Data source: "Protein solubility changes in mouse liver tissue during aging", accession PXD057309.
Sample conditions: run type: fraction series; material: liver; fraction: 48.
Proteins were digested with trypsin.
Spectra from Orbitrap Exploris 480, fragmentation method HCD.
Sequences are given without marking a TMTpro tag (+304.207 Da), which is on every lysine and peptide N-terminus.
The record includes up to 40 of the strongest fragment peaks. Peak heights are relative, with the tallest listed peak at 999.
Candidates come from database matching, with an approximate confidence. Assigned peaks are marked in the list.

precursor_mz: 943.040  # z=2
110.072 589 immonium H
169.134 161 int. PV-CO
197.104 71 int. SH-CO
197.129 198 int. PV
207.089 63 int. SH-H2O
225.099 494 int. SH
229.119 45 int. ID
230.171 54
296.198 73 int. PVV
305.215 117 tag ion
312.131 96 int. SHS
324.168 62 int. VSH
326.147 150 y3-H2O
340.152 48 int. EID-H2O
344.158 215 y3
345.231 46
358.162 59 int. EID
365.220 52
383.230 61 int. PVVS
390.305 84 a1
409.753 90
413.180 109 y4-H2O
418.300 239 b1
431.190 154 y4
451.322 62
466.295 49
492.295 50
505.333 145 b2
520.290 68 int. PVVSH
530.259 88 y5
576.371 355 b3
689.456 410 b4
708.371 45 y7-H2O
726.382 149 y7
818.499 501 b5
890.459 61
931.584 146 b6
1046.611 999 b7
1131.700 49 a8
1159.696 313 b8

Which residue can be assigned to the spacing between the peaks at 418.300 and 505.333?
Gap: 87.033 | Match: serine (S) | Residue mass: 87.032

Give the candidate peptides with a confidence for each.
LSAIEIDIPVVSHST
Match confidence: high, 99%

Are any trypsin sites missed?
No, none.

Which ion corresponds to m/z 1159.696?
It is b8 at m/z 1159.696: the first 8 residues (LSAIEIDI), charge 1+.

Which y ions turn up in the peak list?
y3, y4, y5 and y7.